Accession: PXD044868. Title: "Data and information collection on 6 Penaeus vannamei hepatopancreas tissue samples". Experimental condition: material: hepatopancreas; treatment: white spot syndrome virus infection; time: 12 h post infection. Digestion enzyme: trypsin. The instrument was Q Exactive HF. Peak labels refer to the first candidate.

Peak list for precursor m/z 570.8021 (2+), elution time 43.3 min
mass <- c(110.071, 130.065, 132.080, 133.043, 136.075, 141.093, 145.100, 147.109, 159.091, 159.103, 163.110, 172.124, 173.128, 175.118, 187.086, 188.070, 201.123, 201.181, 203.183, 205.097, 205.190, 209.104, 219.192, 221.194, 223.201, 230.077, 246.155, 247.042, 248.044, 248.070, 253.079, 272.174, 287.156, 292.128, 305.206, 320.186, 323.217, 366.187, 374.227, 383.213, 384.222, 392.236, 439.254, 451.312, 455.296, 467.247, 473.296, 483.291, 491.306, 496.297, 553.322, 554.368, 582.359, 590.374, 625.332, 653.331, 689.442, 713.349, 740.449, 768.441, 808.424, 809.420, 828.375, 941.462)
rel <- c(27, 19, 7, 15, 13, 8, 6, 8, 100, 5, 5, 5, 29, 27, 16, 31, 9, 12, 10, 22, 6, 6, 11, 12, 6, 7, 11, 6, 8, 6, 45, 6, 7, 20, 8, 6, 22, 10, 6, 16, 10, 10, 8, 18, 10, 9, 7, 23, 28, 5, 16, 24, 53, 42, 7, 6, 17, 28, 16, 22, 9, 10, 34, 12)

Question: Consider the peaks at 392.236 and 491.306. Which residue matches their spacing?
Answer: The separation is 99.070, consistent with valine (V) at residue mass 99.068.

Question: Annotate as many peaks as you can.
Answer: 133.043 is immonium C(cam); 159.091 is immonium W; 187.086 is y1-H2O; 205.097 is y1; 292.128 is y2; 392.236 is b1; 473.296 is b2-H2O; 491.306 is b2; 590.374 is b3; 689.442 is b4

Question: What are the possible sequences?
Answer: (itraq8)-SVVVC(cam)SW
P(correct): 98%

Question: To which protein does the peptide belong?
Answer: glutamate carboxypeptidase II (C7M84_003149, A0A423TNU3), residues 420 to 426.

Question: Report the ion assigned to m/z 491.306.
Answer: The peak at m/z 491.306 is the ion b2, which here means the first 2 residues (SV), charge 1+.

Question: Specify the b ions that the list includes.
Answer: b1, b2, b3 and b4.